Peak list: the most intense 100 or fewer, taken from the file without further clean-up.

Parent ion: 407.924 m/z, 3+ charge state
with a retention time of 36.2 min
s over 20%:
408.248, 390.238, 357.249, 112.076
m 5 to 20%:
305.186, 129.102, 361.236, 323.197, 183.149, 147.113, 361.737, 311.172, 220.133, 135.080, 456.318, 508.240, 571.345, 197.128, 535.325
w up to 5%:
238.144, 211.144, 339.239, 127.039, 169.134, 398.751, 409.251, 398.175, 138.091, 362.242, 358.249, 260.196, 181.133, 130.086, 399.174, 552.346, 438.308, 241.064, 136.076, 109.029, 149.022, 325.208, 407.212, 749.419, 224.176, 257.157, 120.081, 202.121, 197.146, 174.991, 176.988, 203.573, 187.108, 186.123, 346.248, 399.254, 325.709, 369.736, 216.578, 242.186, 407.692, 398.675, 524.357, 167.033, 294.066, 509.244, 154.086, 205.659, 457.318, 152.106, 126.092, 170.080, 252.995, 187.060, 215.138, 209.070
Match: KIPVNVDVPIK (99%)
Modified residues: none | Formula: C57H100N14O15 | Calculated mass: 1220.7493 Da | Matched intensity: 23% | Cleavages seen: 9 of 10 | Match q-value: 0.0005 | Protein match: Uncharacterized protein (AFUA_4G09310, Q4WPH8) | Location: 172-182 | Measured neutral mass: 1220.750 Da | Cleavage: one end was not made by the enzyme | Order not fixed by the main ion series: K1-I2
Fragment assignments: 147.113 -> y1 +K, 260.196 -> y2 +I, 357.249 -> y3 +P, 456.318 -> y4 +V, 571.345 -> y5 +D, 242.186 -> b2 +KI, 339.239 -> b3 +P, 438.308 -> b4 +V, 552.346 -> b5 +N, 129.102 -> y1-18, 130.086 -> y1-17, 224.176 -> b2-18, 211.144 -> b4-17(2+), 535.325 -> b5-17, 749.419 -> b7-17, 524.357 -> a5, 311.172 -> internal PVN, 358.249 -> y3 M+1, 457.318 -> y4 M+1

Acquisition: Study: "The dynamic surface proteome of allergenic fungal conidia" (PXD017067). Protein cleavage by trypsin. Instrument of acquisition: Q Exactive.